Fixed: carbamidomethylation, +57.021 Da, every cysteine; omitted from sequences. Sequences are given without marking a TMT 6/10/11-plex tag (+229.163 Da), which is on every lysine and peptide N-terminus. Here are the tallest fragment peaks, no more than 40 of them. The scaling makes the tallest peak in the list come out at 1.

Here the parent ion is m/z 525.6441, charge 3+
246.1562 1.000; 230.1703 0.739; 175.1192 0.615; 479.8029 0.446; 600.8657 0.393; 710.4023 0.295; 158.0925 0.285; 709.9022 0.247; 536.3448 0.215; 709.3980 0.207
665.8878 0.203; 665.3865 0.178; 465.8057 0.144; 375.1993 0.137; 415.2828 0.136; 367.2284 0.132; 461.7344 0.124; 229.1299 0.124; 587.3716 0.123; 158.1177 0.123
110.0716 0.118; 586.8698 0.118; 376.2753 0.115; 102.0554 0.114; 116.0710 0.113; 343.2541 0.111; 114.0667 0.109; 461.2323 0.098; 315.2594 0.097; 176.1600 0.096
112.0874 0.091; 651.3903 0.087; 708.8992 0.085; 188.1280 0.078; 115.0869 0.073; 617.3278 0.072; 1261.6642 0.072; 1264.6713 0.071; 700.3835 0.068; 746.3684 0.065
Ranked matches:
1. LKEELEEAR (99%)
Mods: only the fixed ones | Chemical formula: C63[13C]8H121N15[15N]2O22 | Mass error: +1.5 ppm | Explained intensity: 65% | From protein: Eukaryotic translation initiation factor 4 gamma 1 (Eif4g1, Q6NZJ6) | Stretches of unproven order: K2-E3
Ion assignments: 102.0554 E immonium; 112.0874 R-17 immonium; 158.0925 y1-17; 175.1192 y1; 229.1299 y2-17; 230.1703 intact tag; 246.1562 y2; 315.2594 a1; 343.2541 b1; 375.1993 y3; 415.2828 b3(2+); 479.8029 b4(2+); 536.3448 b5(2+); 600.8657 b6(2+); 617.3278 y5; 665.3865 b7(2+); 665.8878 b7(2+) M+1; 746.3684 y6

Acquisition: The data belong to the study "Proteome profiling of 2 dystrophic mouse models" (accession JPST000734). Species of origin: Mus musculus. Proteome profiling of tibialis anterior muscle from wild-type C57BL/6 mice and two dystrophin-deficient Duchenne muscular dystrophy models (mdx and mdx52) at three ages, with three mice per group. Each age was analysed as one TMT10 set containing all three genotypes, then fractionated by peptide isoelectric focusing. The sample: strain: C57BL/6 background; material: tibialis anterior muscle; health: mixed: healthy and Duchenne muscular dystrophy models; time: 80 weeks of age; multiplexed genotypes: wild type, mdx, mdx52 (3 mice each); fraction: IEF fraction 49. The protease here was trypsin. The spectra come from Q Exactive, and fragmentation was by HCD.